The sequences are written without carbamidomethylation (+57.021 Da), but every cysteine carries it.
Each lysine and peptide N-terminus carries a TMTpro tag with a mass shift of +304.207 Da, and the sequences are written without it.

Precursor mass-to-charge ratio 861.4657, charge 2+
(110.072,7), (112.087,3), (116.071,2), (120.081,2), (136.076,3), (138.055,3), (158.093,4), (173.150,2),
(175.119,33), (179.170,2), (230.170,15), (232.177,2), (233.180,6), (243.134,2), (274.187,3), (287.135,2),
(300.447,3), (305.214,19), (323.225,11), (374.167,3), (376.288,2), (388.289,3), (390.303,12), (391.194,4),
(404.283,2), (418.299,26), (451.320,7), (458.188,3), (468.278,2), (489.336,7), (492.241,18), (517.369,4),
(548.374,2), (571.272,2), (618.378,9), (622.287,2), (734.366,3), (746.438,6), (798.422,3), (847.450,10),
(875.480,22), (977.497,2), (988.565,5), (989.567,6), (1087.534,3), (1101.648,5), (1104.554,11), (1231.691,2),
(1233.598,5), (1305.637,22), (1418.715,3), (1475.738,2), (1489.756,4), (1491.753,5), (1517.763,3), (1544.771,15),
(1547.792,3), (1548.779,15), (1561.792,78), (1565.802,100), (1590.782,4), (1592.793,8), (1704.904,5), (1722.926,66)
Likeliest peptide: LAEQELIETSER, probability 99%
PTMs: only the fixed ones
Calculated monoisotopic mass: 1720.9168 Da
Explained intensity: 34%
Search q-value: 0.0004
Precursor neutral mass: 1720.917 Da
Order not fixed by the main ion series: S10-E11
Peak annotations: 112.087 imm(R-NH3) | 158.093 y1-NH3 | 175.119 y1 | 287.135 y2-NH3 | 305.214 cleaved tag | 374.167 y3-NH3 | 390.303 a1 | 391.194 y3 | 418.299 b1 | 458.188 int. AEQE | 489.336 b2 | 492.241 y4 | 618.378 b3 | 734.366 y6 | 746.438 b4 | 847.450 y7 | 875.480 b5 | 988.565 b6 | 989.567 b6 M+1 | 1087.534 y9-NH3 | 1101.648 b7 | 1104.554 y9 | 1233.598 y10

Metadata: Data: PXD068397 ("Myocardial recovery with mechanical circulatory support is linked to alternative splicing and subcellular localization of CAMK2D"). Sample from Homo sapiens. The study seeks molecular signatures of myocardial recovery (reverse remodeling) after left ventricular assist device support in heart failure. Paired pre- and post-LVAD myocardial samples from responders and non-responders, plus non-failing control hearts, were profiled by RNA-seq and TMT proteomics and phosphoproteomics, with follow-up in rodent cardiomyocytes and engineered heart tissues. The digestion used trypsin. Tandem mass spectra were obtained on Q Exactive HF-X. Fragments with a clear isotope pattern were recalculated as singly charged ions.